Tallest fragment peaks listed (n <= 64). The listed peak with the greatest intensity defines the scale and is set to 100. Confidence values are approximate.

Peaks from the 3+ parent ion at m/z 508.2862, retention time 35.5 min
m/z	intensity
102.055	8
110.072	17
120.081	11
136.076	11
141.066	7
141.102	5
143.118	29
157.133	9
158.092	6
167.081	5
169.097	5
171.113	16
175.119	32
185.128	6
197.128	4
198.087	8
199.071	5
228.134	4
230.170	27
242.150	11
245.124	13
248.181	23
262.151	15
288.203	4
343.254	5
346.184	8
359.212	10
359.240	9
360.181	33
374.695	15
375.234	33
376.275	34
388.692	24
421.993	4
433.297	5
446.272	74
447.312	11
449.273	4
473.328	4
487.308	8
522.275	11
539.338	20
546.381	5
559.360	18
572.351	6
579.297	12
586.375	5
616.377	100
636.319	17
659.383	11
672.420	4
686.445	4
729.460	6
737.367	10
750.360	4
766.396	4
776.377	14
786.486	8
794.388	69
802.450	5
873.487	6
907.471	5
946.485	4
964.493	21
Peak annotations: 175.119 -> y1 | 262.151 -> y2 | 375.234 -> y3 | 446.272 -> y4 | 559.360 -> y5 | 616.377 -> y6 | 729.460 -> y7 | 786.486 -> y8 | 359.212 -> b1 | 522.275 -> b2 | 579.297 -> b3 | 636.319 -> b4 | 737.367 -> b5 | 794.388 -> b6 | 907.471 -> b7 | 964.493 -> b8 | 158.092 -> y1-NH3 | 245.124 -> y2-NH3 | 776.377 -> b6-H2O | 946.485 -> b8-H2O | 766.396 -> a6 | 143.118 -> GL-CO internal | 157.133 -> LA-CO internal | 171.113 -> GL internal | 185.128 -> LA internal | 228.134 -> GLG internal | 242.150 -> GLA internal | 102.055 -> immonium E | 136.076 -> immonium Y | 230.170 -> whole tag
Interpretation: (+229.16)-EYGGTGLGLAISR, probability 0.99
Molecular formula: C64[13C]4H112N17[15N]O21
Precursor mass error: +0.9 ppm
Explained intensity: 65%
Bond coverage: 12 of 12
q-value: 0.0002
Order not fixed by the main ion series: none

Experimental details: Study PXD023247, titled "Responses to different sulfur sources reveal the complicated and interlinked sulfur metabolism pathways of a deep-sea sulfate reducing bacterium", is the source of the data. organism=Oceanidesulfovibrio marinus. Recorded for this sample: run type: fraction series; strain: CS1; material: cells. The protein sample was treated with trypsin for digestion. The measurements used Q Exactive Plus as the mass spectrometer and HCD for fragmentation.